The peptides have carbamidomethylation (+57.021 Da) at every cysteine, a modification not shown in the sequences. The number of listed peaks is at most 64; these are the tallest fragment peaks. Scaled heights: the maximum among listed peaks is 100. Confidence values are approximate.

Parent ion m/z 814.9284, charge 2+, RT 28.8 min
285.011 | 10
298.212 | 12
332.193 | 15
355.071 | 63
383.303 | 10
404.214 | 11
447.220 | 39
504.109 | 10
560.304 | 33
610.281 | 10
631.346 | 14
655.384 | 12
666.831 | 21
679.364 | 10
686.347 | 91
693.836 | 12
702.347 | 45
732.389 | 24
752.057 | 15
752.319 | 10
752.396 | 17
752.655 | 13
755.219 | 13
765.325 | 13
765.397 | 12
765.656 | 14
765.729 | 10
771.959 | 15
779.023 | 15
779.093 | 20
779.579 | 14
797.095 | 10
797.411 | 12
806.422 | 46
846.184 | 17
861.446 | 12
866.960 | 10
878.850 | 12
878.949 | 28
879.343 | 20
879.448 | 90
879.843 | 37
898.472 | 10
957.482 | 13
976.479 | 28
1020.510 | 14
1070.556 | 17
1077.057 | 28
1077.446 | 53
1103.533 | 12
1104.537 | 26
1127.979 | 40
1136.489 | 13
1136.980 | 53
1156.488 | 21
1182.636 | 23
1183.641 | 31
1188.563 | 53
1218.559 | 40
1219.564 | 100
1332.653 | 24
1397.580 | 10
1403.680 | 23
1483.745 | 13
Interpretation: LIAIDQDQTAIDNAK, probability 0.50 / LLAIDQDQTAIDNAK, probability 0.50
Mass alone cannot separate the I and L versions.
Fragment assignments (first sequence):
298.212  b3
332.193  y3
447.220  y4
560.304  y5
631.346  y6
732.389  y7
806.422  prec-NH3²⁺
1103.533  y10
1182.636  b11
1183.641  b11 M+1
1218.559  y11

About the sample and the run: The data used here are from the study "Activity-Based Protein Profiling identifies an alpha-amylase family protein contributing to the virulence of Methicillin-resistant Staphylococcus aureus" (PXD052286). The specimen is from Staphylococcus aureus. Sample details: strain: USA300 JE2; material: cells; medium: tryptic soy agar with 100 mM MgCl2; time: 24 h growth; extract: streptavidin enrichment of probe-labelled proteins. Digestion was done with trypsin. Instrument and fragmentation method: LTQ Orbitrap, CID.